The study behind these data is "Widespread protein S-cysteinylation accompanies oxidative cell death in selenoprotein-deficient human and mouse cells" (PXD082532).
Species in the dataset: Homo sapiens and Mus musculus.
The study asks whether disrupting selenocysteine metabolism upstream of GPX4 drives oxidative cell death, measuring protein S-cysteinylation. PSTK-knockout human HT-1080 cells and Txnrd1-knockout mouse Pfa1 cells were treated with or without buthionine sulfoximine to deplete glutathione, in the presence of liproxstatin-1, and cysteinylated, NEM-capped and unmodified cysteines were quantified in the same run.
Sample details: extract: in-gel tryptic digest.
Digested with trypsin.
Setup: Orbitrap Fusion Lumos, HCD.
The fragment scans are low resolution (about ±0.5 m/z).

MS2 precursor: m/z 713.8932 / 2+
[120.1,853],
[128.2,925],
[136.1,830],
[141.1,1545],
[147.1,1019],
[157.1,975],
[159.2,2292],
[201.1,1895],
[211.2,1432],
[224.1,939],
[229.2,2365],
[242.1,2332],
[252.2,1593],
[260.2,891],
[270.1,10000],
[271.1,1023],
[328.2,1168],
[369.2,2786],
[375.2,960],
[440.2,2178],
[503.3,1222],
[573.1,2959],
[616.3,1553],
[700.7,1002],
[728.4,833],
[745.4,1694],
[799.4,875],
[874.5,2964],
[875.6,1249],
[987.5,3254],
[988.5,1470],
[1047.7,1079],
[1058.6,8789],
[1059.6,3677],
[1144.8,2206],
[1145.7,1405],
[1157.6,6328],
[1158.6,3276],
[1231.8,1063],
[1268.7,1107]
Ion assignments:
147.1 → y1
242.1 → a2 or y2-18
252.2 → b2-18
260.2 → y2
270.1 → b2
369.2 → b3
375.2 → y3
440.2 → b4
503.3 → y4
616.3 → y5
728.4 → y6-17
745.4 → y6
874.5 → y7
875.6 → y7 iso1
987.5 → y8
988.5 → y8 iso1
1058.6 → y9
1059.6 → y9 iso1
1157.6 → y10
1158.6 → y10 iso1
1268.7 → y11-17
Leading candidate: (ac)-VQVALEELQDLK
Probability correct: 0.85
Chemical formula: C63H107N15O22 | Precursor error: +0.2 ppm | Share of listed intensity explained: 69% | Backbone bonds with an ion: 10 of 11 | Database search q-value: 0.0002 | Neutral mass: 1425.772 Da | Order taken from the database: V1-Q2